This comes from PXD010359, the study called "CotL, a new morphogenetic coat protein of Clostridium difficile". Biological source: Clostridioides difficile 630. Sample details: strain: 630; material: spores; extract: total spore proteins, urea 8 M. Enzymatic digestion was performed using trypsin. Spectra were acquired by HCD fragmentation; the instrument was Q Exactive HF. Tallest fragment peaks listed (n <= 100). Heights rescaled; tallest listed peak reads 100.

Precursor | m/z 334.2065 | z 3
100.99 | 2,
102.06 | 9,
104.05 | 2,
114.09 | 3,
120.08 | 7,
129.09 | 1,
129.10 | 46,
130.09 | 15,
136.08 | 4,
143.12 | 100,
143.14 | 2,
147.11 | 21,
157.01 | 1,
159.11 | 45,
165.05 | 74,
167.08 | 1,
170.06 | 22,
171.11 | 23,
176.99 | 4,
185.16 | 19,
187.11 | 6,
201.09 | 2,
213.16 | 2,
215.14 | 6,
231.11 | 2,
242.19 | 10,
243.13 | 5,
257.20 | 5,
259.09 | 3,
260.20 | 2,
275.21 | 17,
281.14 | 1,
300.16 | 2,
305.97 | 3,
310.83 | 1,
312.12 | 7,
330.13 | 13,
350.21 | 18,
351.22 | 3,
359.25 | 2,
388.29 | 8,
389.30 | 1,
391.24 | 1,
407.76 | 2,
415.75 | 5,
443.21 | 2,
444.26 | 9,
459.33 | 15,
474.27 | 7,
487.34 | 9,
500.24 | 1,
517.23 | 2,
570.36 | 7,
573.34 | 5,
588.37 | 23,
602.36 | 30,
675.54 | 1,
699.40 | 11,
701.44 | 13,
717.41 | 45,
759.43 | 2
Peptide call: IGLEEALKK
Match probability: 99%
Modified residues: none
Elemental formula: C45H81N11O14
Mass error: +1.2 ppm
Intensity explained: 60%
Bonds covered: 8 of 8
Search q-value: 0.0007
From protein: S-ribosylhomocysteine lyase (luxS, Q181K1)
Residues: 98-106
Precursor neutral mass: 999.598 Da
Order taken from the database: none
What each peak is:
| m/z | ion |
|---|---|
| 102.06 | imm(E) |
| 129.10 | y1-H2O |
| 130.09 | y1-NH3 |
| 143.12 | a2 |
| 147.11 | y1 |
| 171.11 | b2 |
| 201.09 | int EA |
| 215.14 | int LE-CO |
| 242.19 | int LK |
| 243.13 | int LE |
| 257.20 | y2-H2O |
| 259.09 | int EE |
| 275.21 | y2 |
| 300.16 | int GLE |
| 312.12 | int EEA-H2O |
| 330.13 | int EEA |
| 350.21 | y6-H2O++ |
| 388.29 | y3 |
| 415.75 | y7++ |
| 443.21 | int LEEA |
| 444.26 | y8++ |
| 459.33 | y4 |
| 570.36 | y5-H2O |
| 588.37 | y5 |
| 699.40 | y6-H2O |
| 717.41 | y6 |